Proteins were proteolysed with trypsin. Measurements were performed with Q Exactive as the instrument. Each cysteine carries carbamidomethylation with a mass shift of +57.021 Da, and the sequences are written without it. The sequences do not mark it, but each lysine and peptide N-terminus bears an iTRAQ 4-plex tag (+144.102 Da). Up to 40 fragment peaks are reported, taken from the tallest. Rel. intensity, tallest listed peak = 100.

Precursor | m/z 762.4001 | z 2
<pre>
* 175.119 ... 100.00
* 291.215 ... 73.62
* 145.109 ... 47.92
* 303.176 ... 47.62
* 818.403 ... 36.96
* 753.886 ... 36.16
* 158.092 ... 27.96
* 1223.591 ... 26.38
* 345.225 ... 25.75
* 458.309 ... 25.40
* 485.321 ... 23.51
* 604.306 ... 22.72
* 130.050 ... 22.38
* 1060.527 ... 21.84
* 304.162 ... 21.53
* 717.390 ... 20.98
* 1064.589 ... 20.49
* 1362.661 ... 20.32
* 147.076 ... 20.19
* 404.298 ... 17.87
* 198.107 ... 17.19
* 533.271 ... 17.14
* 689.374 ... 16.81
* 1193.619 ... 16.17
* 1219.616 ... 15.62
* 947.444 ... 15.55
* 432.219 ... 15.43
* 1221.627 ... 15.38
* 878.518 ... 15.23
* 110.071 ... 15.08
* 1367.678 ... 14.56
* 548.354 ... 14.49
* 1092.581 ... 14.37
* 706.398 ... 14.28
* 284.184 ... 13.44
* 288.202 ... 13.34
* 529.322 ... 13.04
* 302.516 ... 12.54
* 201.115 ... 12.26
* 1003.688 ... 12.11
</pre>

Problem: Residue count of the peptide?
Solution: 11 residues.

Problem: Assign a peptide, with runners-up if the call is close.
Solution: RYLESLGEEQR
Reliability: confident, 99%

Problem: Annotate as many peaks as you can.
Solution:
145.11	tag ion
158.09	y1-NH3
175.12	y1
303.18	y2
432.22	y3
689.37	b4-NH3
706.40	b4
753.89	precursor-NH3 2+
818.40	y7
947.44	y8
1060.53	y9
1064.59	a8
1092.58	b8
1221.63	b9
1223.59	y10

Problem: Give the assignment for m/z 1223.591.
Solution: mz=1223.591; ion=y10; description=the last 10 residues (YLESLGEEQR), charge 1+